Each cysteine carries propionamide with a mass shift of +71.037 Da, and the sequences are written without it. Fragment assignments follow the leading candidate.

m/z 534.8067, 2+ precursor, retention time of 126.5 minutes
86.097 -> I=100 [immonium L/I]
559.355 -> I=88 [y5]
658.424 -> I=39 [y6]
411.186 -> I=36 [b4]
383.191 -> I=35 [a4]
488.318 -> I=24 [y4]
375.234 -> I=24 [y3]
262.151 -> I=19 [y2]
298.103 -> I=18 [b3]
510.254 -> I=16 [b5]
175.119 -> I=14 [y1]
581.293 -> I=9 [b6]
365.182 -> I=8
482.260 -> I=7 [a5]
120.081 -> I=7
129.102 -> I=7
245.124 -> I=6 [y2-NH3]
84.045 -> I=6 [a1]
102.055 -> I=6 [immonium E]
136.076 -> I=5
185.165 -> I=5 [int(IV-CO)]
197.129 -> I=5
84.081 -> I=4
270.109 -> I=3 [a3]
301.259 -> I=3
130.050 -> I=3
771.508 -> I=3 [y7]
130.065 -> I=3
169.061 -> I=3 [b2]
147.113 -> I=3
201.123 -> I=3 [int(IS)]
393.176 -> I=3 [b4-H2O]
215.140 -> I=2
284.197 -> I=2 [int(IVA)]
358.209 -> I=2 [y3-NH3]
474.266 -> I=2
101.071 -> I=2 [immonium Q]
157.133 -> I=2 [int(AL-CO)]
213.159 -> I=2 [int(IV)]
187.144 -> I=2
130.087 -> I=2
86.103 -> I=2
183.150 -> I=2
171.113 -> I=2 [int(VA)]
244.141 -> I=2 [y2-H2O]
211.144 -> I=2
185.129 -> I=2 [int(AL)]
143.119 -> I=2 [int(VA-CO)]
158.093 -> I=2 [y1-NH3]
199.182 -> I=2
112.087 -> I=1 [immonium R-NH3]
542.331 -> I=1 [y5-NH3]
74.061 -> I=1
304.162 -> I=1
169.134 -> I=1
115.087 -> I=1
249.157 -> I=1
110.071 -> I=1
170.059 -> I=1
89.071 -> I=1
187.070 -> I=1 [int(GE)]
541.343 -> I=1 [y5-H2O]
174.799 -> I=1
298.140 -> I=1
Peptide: [-17.0265]-QGEIVALISR, probability 99%
Formula: C47H81N13O15; Calculated monoisotopic mass: 1067.5975 Da; Mass error: +1.3 ppm; Backbone bonds with an ion: 8 of 9

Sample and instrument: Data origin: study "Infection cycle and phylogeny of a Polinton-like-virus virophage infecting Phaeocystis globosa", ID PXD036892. Viral lysates: SDS lysis, SDS-PAGE and in-gel trypsin digestion, 60 min gradient. Cells: SDS lysis, bead beating and sonication, S-Trap in-solution trypsin digestion, 120 min gradient. Nano-LC-MS/MS on Q Exactive Plus or HF, positive mode, data-dependent HCD. Experimental condition: method: Q Exactive HF. Proteolysis was carried out with trypsin. Fragmented by HCD.